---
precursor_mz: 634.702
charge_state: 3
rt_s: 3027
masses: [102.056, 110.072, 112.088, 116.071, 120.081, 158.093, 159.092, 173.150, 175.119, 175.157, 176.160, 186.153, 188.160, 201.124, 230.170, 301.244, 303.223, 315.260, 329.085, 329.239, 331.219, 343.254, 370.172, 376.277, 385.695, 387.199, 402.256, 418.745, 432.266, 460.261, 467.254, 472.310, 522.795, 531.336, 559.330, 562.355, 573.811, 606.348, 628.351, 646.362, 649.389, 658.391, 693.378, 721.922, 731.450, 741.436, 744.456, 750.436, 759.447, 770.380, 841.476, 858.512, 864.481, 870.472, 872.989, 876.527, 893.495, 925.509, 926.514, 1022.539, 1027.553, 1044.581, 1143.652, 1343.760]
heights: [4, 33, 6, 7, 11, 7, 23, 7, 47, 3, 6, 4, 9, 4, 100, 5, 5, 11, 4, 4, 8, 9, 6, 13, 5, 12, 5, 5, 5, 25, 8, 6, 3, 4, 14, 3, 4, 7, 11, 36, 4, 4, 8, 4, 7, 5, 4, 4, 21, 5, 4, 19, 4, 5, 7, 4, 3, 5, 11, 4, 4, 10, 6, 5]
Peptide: (tmt)-TEVSLVWNK(tmt)PDR
ID confidence: almost certain, 99%
Mods: a TMT 6/10/11-plex tag on the N-terminus and a TMT 6/10/11-plex tag on K9
Matched intensity: 63%
Bonds covered: 9 of 11
Source protein: Titin (Ttn, A2ASS6)
Location: 19213-19224
Species: Mus musculus
Neutral mass: 1901.084 Da
Explained peaks:
y1	175.119
y3	387.199
y4	744.456
y6^2	522.795
y7	1143.652
y9	1343.760
y10^2	721.922
b1	331.219
b2	460.261
b3	559.330
b4	646.362
b5	759.447
b6	858.512
y1-NH3	158.093
y3-NH3	370.172
y5-NH3	841.476
y6-NH3	1027.553
b4-H2O	628.351
b5-H2O	741.436
a1	303.223
a2	432.266
a3	531.336
a5	731.450
internal-SL	201.124
internal-NK(tmt)	472.310
internal-WNK(tmt)	658.391
immonium E	102.056
immonium R-NH3	112.088
immonium W	159.092
cleaved tag	230.170

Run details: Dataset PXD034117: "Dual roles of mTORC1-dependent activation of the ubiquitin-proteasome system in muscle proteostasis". The sample derives from Mus musculus. Sample conditions: material: skeletal muscle. The peptides result from digestion with trypsin. Data acquired on Q Exactive HF.